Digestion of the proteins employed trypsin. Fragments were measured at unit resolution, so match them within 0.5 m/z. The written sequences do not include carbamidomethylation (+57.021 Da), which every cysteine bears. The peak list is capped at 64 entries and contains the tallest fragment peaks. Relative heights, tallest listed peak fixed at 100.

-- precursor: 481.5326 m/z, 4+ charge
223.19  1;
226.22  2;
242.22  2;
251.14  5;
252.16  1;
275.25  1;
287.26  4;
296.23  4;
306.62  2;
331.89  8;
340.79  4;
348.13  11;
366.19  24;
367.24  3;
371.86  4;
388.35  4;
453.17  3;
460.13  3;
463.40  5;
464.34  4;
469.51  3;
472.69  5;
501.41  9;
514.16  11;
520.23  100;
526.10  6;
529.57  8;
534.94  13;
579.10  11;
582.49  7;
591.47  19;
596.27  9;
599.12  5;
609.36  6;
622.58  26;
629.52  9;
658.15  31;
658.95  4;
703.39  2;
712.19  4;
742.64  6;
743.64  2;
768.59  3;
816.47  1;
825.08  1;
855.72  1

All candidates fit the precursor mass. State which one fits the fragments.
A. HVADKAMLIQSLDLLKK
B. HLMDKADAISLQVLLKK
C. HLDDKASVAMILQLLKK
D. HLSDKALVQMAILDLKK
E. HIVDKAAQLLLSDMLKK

HLDDKASVAMILQLLKK (C). A count of matched b and y ions gives 13 for A, 12 for B, 23 for C, 10 for D and 7 for E.

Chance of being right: 99%
Peak assignments: 520.23 is y14+++; 658.15 is y12++; 622.58 is y11++; 366.19 is b3; 591.47 is b11++; 534.94 is b10++; 348.13 is b3-H2O; 579.10 is y10++; 629.52 is y5; 501.41 is y4; 596.27 is y16+++; 331.89 is b6-H2O++; 529.57 is y9++; 609.36 is b5; 742.64 is y6; 251.14 is b2; 371.86 is y6++; 340.79 is b6++; 388.35 is y3; 367.24 is b3 isotope; 768.59 is b14++; 743.64 is y6 isotope; 275.25 is y2